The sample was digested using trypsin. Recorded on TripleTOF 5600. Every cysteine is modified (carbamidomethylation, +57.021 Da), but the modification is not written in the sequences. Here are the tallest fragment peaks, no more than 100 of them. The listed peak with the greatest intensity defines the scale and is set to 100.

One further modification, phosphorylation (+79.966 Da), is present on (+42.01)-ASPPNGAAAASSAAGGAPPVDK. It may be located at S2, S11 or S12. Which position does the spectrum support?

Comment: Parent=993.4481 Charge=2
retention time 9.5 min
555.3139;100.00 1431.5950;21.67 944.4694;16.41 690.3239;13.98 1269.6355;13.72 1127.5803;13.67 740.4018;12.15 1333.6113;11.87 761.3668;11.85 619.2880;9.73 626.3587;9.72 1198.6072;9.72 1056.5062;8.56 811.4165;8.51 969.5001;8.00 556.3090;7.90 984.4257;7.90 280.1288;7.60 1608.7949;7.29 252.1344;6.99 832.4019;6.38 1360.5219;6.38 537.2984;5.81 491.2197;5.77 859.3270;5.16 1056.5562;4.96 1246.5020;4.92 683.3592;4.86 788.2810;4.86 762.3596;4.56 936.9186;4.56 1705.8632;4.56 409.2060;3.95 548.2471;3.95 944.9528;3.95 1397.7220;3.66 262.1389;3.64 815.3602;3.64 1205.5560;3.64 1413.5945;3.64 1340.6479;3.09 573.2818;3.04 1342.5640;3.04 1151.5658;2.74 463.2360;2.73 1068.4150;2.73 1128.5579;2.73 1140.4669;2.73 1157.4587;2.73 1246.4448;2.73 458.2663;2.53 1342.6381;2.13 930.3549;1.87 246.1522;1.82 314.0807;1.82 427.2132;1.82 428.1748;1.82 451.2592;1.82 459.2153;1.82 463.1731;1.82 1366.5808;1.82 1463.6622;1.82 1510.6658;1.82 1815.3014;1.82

Localization to S2 is in line with y13 at 1127.5803, y14 at 1198.6072 and y15 at 1269.6355; localization to S11 is not. The ion evidence from y13 at 1127.5803, y14 at 1198.6072 and y15 at 1269.6355 matches a modified S2 and not a modification on S12. So it is S2: (+42.01)-AS(+79.97)PPNGAAAASSAAGGAPPVDK.

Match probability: 99%
Ions assigned:
- 262.1389: y2
- 458.2663: y4
- 555.3139: y5
- 626.3587: y6
- 683.3592: y7
- 740.4018: y8
- 811.4165: y9
- 969.5001: y11
- 1127.5803: y13
- 1198.6072: y14
- 1269.6355: y15
- 1397.7220: y17
- 1608.7949: y19
- 1705.8632: y20
- 936.9186: y21++
- 859.3270: b9
- 930.3549: b10
- 1246.5020: b14
- 1431.5950: b17
- 537.2984: y5-H2O
- 280.1288: b3-H3PO4
- 491.2197: b5-H3PO4
- 548.2471: b6-H3PO4
- 619.2880: b7-H3PO4
- 690.3239: b8-H3PO4
- 761.3668: b9-H3PO4
- 832.4019: b10-H3PO4
- 1157.4587: b13-H2O
- 1205.5560: b15-H3PO4
- 1342.5640: b16-H2O
- 1333.6113: b17-H3PO4
- 1413.5945: b17-H2O
- 944.4694: parent-H3PO4++
- 409.2060: int. PPVD